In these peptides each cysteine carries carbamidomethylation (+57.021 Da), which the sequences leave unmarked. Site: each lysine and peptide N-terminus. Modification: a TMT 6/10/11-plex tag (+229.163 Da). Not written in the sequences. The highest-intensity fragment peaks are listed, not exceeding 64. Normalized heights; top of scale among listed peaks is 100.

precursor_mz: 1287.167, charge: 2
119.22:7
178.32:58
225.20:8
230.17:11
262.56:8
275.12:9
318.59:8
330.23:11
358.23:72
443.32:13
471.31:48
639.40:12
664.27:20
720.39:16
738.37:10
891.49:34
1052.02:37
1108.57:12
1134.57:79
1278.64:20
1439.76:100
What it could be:
#1 QLPAHDQDPSKCHELSPR (confidence 90%)
PTMs: only the fixed ones | Formula: C104[13C]8H179N31[15N]2O34S | Calculated monoisotopic mass: 2572.3222 Da | Intensity explained: 82% | Cleavages seen: 5 of 17 | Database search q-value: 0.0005 | Protein: Testin (TES, Q9UGI8) | Observed mass: 2572.319 Da
Explained peaks: 230.17 whole tag, 330.23 a1, 358.23 b1, 443.32 a2, 471.31 b2, 639.40 b4, 664.27 int. PAHDQD, 720.39 y10(2+), 891.49 b6, 1052.02 y16(2+), 1108.57 y17(2+), 1134.57 b8, 1278.64 precursor-NH3(2+), 1439.76 y10

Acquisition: The sample comes from Homo sapiens. Protease: trypsin. Setup: Orbitrap Fusion Lumos, HCD.